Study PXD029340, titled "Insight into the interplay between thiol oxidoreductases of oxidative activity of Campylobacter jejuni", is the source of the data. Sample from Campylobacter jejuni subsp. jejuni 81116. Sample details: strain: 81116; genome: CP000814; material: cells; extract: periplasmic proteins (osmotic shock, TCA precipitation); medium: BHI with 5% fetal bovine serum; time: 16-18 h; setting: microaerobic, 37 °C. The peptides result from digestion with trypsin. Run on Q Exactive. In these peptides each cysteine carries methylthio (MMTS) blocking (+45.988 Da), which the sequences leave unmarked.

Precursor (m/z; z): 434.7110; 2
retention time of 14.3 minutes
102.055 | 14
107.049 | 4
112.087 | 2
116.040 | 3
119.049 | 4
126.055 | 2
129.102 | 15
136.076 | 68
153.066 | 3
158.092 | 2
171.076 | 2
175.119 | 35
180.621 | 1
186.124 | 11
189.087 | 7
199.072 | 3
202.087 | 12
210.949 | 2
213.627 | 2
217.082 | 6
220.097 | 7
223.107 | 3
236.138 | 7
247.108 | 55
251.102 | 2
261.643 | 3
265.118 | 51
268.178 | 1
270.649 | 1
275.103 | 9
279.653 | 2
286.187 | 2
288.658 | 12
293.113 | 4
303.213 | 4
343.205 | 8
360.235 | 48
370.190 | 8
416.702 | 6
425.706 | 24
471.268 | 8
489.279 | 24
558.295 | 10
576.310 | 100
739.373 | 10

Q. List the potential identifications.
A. EYSEGKR (prob. 99%)

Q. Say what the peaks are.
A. 576.310 y5, 136.076 Imm-Y, 265.118 a2, 360.235 y3, 175.119 y1, 425.706 precursor-H2O^2, 489.279 y4, 102.055 a1, 288.658 y5^2, 186.124 GK internal, 558.295 y5-H2O, 739.373 y6, 275.103 b2-H2O, 471.268 y4-H2O, 370.190 y6^2, 343.205 y3-NH3, 236.138 y4-H2O^2, 189.087 SE-CO internal, 217.082 SE internal, 293.113 b2, 303.213 y2, 199.072 SE-H2O internal, 223.107 YS-CO internal, 286.187 y2-NH3, 158.092 y1-NH3, 112.087 Imm-R-NH3, 251.102 YS internal, 279.653 y5-H2O^2

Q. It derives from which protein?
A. Cytochrome c (APU83_00890, A0A5T0Z4Y0), residues 62 to 68 (other genes whose proteins hold it: 7).

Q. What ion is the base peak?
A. The signal at m/z 576.310 corresponds to y5, namely the last 5 residues (SEGKR), charge 1+.

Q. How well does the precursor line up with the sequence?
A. Calculated m/z: 434.7116; error: -1.4 ppm.

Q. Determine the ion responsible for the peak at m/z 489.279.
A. You are looking at y4 at m/z 489.279, which corresponds to the last 4 residues (EGKR), charge 1+.